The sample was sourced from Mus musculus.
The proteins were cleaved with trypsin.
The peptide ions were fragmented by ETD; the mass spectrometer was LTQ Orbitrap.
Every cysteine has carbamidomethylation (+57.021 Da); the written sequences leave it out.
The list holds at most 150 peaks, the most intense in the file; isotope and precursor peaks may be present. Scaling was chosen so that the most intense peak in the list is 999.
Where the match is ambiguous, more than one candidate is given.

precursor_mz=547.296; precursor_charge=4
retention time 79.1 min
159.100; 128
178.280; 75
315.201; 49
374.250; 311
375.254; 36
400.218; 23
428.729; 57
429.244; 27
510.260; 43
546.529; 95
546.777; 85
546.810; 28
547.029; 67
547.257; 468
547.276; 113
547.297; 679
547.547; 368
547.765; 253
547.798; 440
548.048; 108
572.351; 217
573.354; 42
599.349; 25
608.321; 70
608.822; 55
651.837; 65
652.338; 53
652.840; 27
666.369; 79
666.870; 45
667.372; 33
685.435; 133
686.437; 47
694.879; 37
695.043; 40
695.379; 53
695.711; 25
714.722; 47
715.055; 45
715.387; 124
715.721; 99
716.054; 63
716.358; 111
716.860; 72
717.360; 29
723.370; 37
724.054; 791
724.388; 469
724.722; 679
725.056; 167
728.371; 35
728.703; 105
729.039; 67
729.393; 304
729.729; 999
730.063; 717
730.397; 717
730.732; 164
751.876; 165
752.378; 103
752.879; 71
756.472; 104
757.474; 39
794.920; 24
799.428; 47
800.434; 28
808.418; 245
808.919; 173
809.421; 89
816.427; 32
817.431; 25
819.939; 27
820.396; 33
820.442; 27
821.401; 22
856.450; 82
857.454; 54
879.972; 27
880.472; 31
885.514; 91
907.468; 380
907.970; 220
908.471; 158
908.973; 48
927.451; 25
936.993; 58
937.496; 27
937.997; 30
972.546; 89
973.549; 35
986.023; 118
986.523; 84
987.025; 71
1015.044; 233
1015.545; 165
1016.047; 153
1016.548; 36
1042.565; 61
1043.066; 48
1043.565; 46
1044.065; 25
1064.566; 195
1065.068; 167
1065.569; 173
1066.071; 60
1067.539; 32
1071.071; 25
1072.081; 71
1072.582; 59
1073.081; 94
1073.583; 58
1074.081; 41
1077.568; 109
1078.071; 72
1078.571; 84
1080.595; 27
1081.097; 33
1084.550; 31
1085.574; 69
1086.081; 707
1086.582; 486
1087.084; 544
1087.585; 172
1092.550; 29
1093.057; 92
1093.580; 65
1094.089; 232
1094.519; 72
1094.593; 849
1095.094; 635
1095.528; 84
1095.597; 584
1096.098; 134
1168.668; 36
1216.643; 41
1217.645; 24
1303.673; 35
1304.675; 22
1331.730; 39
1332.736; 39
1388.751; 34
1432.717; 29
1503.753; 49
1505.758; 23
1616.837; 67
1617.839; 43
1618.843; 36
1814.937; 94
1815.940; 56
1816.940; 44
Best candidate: SLRTPLAESVPYGEAVANRR
Confidence: confident
Chemical formula: C94H156N30O30
Theoretical neutral mass: 2185.1604 Da
Intensity explained: 36%
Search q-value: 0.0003
Taxon: Mus musculus
Order not shown by the fragments: L2-R3, T4-P5, V10-P11, E14-A15, V16-A17
Matched peaks: z1 = 159.10, z2 = 315.20, c3 = 374.25, c3 13C = 375.25, z7(2+) = 400.22, z8(2+) = 428.73, z3 = 429.24, z9(2+) = 510.26, prec(4+) = 547.30, prec(4+) 13C = 547.55, prec(4+) 13C2 = 547.80, prec(4+) 13C3 = 548.05, c5 = 572.35, c5 13C = 573.35, z5 = 599.35, z11(2+) = 608.32, z11(2+) 13C = 608.82, z12(2+) = 651.84, z12(2+) 13C = 652.34, z12(2+) 13C2 = 652.84, c12(2+) = 666.37, c12(2+) 13C = 666.87, c12(2+) 13C2 = 667.37, c6 = 685.44, c6 13C = 686.44, c13(2+) = 694.88, z19(3+) = 695.04, z19(3+) 13C = 695.38, z19(3+) 13C2 = 695.71, prec(3+) = 729.39, z14(2+) = 751.88, z14(2+) 13C = 752.38, z14(2+) 13C2 = 752.88, c7 = 756.47, c7 13C = 757.47, c15(2+) = 794.92, z7 = 799.43, z7+H = 800.43, z15(2+) = 808.42, z15(2+) 13C = 808.92, z15(2+) 13C2 = 809.42, z8 = 856.45, z8+H = 857.45, c17(2+) = 879.97, c17(2+) 13C = 880.47, c8 = 885.51, z17(2+) = 907.47, z17(2+) 13C = 907.97, z17(2+) 13C2 = 908.47, z17(2+) 13C3 = 908.97, c18(2+) = 936.99, c18(2+) 13C = 937.50, c18(2+) 13C2 = 938.00, c9 = 972.55, c9 13C = 973.55, c19(2+) = 1015.04, c19(2+) 13C = 1015.55, c19(2+) 13C2 = 1016.05, c19(2+) 13C3 = 1016.55, prec(2+) = 1093.58, c11 = 1168.67, z11+H = 1216.64, z11+H 13C = 1217.65, z12+H = 1303.67, z12+H 13C = 1304.68, c12 = 1331.73, c12 13C = 1332.74, c13 = 1388.75, z13+H = 1432.72, z14+H = 1503.75, z15+H = 1616.84, z15+H 13C = 1617.84, z15+H 13C2 = 1618.84, z17+H = 1814.94, z17+H 13C = 1815.94, z17+H 13C2 = 1816.94